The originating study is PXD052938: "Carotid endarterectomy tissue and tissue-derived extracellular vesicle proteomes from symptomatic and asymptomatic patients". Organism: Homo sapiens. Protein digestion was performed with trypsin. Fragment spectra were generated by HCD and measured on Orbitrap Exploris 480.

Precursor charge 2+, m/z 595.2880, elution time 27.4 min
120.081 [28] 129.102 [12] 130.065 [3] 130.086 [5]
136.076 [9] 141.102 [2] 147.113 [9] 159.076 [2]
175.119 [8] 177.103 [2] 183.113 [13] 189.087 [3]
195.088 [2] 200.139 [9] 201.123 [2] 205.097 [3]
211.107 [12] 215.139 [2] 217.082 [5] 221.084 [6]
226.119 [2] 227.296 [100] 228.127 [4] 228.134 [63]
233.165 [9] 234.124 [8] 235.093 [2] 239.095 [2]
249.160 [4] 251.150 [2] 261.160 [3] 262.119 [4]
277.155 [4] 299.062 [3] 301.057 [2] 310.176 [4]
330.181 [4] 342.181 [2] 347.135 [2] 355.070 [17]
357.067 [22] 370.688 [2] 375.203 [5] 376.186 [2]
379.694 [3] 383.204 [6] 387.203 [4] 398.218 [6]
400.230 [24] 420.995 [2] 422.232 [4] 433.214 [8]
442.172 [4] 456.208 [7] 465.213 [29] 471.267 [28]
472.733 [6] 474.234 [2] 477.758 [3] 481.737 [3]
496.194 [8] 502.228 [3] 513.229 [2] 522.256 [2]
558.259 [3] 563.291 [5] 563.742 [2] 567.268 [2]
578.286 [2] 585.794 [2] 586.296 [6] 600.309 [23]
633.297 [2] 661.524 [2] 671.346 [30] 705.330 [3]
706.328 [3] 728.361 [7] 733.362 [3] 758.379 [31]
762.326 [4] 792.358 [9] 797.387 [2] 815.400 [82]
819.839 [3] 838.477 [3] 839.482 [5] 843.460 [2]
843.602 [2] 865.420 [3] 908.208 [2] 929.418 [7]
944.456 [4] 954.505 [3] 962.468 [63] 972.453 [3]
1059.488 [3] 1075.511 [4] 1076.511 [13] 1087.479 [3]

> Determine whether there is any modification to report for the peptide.
Yes, modified as follows: oxidation on M7.

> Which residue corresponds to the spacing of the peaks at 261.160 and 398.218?
For a gap of 137.058, the match is histidine (H), with residue mass 137.059.

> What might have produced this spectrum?
#1 FLHSFTM[Oxidation]YK [99%]

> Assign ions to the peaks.
120.081 is Imm-F | 129.102 is y1-H2O | 130.086 is y1-NH3 | 136.076 is Imm-Y | 147.113 is y1 | 233.165 is a2 | 234.124 is b4-H2O^2 | 261.160 is b2 | 310.176 is y2 | 398.218 is b3 | 433.214 is y7-CH4SO^2 | 456.208 is y7-H2O^2 | 465.213 is y7^2 | 513.229 is b8-H2O^2 | 558.259 is y4 | 563.291 is precursor-CH4SO^2 | 705.330 is y5 | 728.361 is y6-CH4SO | 733.362 is b6 | 792.358 is y6 | 865.420 is y7-CH4SO | 929.418 is y7

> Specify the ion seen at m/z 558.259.
The m/z 558.259 peak is y4, meaning the last 4 residues (TMYK), charge 1+.

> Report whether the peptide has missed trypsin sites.
There are none.

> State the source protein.
Tumor necrosis factor receptor superfamily member 11B (TNFRSF11B, O00300), residues 371 to 379.